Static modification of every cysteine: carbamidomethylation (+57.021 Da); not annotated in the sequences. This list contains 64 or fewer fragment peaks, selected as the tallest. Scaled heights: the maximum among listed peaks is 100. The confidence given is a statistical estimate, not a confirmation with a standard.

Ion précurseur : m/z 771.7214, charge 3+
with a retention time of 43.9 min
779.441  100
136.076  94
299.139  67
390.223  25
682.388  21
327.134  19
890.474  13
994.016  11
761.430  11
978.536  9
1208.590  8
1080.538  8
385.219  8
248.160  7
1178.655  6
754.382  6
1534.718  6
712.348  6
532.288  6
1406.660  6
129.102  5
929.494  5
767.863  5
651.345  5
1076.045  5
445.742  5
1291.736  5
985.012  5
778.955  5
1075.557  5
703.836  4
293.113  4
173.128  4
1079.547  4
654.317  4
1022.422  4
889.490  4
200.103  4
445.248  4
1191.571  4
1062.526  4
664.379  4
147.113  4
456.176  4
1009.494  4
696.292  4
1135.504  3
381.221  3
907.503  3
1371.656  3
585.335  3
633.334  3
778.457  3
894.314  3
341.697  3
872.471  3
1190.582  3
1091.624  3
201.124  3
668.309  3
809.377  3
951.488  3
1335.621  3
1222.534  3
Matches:
#1 YYEDADHKLSLAQPPSLHTK (99%)
Modifications: none
Calculated monoisotopic mass: 2312.1437 Da
Mass error: -0.6 ppm
Protein: Alpha-2-macroglobulin (LOC127362165, A0A8P4G730)
Residues: 448-467
Cleavage: one end was not made by the enzyme
Residues the ladder does not order: D4-D6, H7-K8, S16-L17
Ions assigned:
y1-H2O: 129.102
Imm-Y: 136.076
y1: 147.113
internal LS-CO: 173.128
internal AQ: 200.103
internal LS: 201.124
y2: 248.160
internal YE: 293.113
a2: 299.139
b2: 327.134
y6++: 341.697
y7-H2O++: 381.221
y3: 385.219
y7++: 390.223
y8-H2O++: 445.248
y8-NH3++: 445.742
b3: 456.176
internal PPSLH: 532.288
y5: 585.335
internal PPSLHT: 633.334
y6-H2O: 664.379
b11++: 668.309
y6: 682.388
b12++: 703.836
y7-H2O: 761.430
b13++: 767.863
y14++: 778.955
y7: 779.441
y8-H2O: 889.490
y8-NH3: 890.474
y8: 907.503
y17++: 929.494
y9: 978.536
y18-H2O++: 985.012
y18++: 994.016
b8: 1022.422
y19++: 1075.557
y10: 1091.624
b9: 1135.504
y11: 1178.655
b10: 1222.534
y12: 1291.736
b11: 1335.621
b12: 1406.660
b13: 1534.718

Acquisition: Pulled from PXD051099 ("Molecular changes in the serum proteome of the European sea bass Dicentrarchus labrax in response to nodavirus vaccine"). Derived from Dicentrarchus labrax. The sample: material: blood serum. Cleavage enzyme: trypsin. The spectra were recorded on Orbitrap Exploris 480.